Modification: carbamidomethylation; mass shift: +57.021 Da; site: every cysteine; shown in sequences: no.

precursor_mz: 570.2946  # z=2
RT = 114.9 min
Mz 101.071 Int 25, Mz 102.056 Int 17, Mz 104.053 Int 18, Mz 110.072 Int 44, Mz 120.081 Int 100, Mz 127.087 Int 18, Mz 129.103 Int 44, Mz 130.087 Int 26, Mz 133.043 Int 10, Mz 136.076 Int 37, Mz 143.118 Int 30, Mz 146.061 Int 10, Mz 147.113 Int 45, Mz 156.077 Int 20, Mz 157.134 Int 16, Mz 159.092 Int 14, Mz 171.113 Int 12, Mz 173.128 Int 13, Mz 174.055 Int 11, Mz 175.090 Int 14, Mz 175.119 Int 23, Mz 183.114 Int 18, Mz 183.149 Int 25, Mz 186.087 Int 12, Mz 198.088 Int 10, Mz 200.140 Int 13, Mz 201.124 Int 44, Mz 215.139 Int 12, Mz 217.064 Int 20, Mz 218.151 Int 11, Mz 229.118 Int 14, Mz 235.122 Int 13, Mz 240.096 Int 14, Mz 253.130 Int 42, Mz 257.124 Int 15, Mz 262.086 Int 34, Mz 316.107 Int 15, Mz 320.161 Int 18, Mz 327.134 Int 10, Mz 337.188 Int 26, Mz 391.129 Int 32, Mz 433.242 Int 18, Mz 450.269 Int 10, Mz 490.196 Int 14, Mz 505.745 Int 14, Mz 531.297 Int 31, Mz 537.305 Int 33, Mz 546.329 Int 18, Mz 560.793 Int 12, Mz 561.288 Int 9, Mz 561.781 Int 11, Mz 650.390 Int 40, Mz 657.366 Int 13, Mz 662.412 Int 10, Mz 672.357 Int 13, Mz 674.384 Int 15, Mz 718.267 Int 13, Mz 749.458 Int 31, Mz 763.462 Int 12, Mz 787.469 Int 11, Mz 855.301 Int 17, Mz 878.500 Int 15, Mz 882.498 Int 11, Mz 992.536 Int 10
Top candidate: M(+15.99)NEVLNYIK
Reliability: 99%
Elemental formula: C50H82N12O16S | Error: +4.7 ppm | Explained intensity: 32% | Protein match: ATP-binding cassette sub-family C member 5 (ABCC5, A0A8V0Z5L8) | Position in protein: 359-367 | Observed mass: 1138.575 Da | Order not fixed by the main ion series: N6-I8
Matched peaks: {"imm(E)": 102.056, "imm(M)": 104.053, "y1-H2O": 129.103, "y1-NH3": 130.087, "imm(Y)": 136.076, "y1": 147.113, "b2-CH4SO": 198.088, "b2": 262.086, "b3": 391.129, "b4": 490.196, "y4": 537.305, "p-H2O^2": 561.288, "p-NH3^2": 561.781, "y5": 650.390, "y6": 749.458, "y7": 878.500, "y8": 992.536}

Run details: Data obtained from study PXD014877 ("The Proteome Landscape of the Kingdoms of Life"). Sample details: organism: Gallus gallus; fraction: high-pH fraction 7. Proteolytic enzyme: trypsin. Instrument: Q Exactive; fragmentation: HCD.